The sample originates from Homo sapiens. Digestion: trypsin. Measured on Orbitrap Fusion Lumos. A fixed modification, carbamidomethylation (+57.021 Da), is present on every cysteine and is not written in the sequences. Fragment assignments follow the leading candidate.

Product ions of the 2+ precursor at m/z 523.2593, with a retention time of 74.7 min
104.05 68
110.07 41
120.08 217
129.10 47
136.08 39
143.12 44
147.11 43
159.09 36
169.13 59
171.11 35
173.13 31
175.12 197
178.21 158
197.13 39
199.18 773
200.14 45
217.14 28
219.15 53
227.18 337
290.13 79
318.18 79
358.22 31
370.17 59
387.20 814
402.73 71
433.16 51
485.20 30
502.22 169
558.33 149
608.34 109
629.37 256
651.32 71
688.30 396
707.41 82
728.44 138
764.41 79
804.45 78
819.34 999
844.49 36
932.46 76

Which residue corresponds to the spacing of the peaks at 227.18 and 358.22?
The gap is 131.04, which matches methionine (M), residue mass 131.04.

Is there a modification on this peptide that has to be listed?
Negative.

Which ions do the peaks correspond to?
819.34	y6
387.20	y3
199.18	a2
688.30	y5
227.18	b2
175.12	y1
502.22	y4
104.05	immonium M
370.17	y3-17
433.16	int MWD
159.09	immonium W
358.22	b3

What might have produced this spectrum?
LIMWDPDR
ID confidence: 99%
Another precursor seems to contribute: GGQTHLGLPVFNTVK (3+), giving y1 147.11, y5 608.34, b7 651.32, y6 707.41, b8 764.41, y7 804.45